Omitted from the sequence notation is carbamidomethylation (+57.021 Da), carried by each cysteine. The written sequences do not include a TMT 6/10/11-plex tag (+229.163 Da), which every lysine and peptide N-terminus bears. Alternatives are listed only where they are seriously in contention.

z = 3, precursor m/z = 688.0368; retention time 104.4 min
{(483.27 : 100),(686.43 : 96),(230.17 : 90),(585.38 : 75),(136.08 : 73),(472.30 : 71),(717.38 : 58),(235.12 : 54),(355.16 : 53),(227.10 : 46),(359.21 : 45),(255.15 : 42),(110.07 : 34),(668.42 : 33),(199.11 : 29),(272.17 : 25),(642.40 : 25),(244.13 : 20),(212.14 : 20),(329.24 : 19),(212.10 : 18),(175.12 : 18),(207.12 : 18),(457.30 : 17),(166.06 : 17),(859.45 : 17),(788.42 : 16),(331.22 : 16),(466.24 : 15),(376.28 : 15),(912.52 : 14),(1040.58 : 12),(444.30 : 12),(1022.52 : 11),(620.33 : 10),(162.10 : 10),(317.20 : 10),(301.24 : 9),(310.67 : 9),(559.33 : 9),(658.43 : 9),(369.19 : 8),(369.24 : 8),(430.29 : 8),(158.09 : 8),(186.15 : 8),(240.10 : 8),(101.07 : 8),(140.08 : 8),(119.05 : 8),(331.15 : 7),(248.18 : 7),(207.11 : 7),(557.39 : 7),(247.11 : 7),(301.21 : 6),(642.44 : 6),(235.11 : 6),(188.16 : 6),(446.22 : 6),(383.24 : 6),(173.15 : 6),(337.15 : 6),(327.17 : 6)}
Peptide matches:
1. ELLTPEQYAAPHPNPR (confident)
Formula: C90[13C]4H145N24[15N]O27 | Mass error: +1.9 ppm | Explained intensity: 81% | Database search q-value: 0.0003 | Protein match: N-acetylneuraminic acid synthase (NEUB, R1BLY5) | Location: 50-65 | Measured neutral mass: 2061.089 Da | Order taken from the database: P5-E6, P13-N14
Explained peaks:
101.07 → Imm-Q
110.07 → Imm-H
136.08 → Imm-Y
158.09 → y1-NH3
175.12 → y1
199.11 → TP internal
207.11 → YA-CO internal
207.12 → PH-CO internal
212.10 → PN internal
227.10 → PE internal
230.17 → whole tag
235.11 → YA internal
235.12 → PH internal
255.15 → y2-NH3
272.17 → y2
310.67 → y5++
331.22 → a1
337.15 → PEQ-H2O internal
355.16 → PEQ internal
359.21 → b1
369.19 → y3-NH3
444.30 → a2
446.22 → PHPN internal
466.24 → y4-NH3
472.30 → b2
483.27 → y4
557.39 → a3
585.38 → b3
620.33 → y5
658.43 → a4
668.42 → b4-H2O
686.43 → b4
717.38 → y6
788.42 → y7
859.45 → y8
912.52 → b6
1022.52 → y9
1040.58 → b7

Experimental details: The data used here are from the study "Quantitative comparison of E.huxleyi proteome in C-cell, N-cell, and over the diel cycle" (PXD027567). The sample derives from Emiliania huxleyi. The sample was digested using trypsin. These are HCD spectra acquired on Q Exactive HF.